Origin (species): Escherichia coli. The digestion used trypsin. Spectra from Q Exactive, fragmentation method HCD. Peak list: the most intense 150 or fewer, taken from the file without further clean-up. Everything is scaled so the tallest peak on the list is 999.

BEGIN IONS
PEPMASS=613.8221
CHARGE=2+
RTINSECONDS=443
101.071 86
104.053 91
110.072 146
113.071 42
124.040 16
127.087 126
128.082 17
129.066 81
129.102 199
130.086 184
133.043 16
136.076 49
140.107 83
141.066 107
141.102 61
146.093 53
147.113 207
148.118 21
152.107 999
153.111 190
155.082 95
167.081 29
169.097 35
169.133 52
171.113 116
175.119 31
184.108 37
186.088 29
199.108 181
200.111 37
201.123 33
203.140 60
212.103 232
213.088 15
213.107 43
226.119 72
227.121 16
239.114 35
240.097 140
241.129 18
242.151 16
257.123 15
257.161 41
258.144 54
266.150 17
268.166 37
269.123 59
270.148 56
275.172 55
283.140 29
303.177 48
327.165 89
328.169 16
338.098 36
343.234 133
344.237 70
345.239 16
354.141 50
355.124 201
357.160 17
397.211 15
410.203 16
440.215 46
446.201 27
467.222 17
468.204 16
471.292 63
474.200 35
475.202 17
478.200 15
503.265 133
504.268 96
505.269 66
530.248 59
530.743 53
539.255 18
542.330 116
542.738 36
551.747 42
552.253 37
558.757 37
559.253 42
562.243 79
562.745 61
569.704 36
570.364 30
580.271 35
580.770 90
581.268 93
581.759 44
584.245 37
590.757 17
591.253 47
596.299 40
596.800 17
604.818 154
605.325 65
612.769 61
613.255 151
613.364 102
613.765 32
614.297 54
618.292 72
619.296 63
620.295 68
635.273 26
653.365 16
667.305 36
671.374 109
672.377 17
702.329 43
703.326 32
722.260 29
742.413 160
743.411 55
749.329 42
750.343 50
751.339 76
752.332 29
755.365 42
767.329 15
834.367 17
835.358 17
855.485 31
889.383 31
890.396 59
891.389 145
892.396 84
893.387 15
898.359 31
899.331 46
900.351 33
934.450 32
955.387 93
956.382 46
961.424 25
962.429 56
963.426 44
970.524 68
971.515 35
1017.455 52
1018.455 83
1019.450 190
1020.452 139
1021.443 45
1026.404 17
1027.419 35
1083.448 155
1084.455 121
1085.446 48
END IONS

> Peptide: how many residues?
Length: 10 residues.

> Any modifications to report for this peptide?
Modified: yes (crotonylation on K8).

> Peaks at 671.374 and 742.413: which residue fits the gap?
For a gap of 71.039, the match is alanine (A), with residue mass 71.037.

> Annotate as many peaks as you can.
147.113 y1, 275.172 y2, 471.292 y3, 542.330 y4, 671.374 y5, 742.413 y6, 970.524 y8, 257.123 b2, 129.102 y1-H2O, 130.086 y1-NH3, 257.161 y2-H2O, 258.144 y2-NH3, 653.365 y5-H2O, 239.114 b2-H2O, 240.097 b2-NH3, 354.141 b3-H2O, 355.124 b3-NH3, 467.222 b4-H2O, 667.305 b6-H2O, 101.071 a1, 604.818 precursor-H2O++, 397.211 internal EAK[+68.0262], 148.118 y1 isotope, 605.325 precursor-H2O++ isotope, 672.377 y5 isotope, 743.411 y6 isotope

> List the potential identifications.
QQDLAEAK[+68.0262]QK
How sure: secure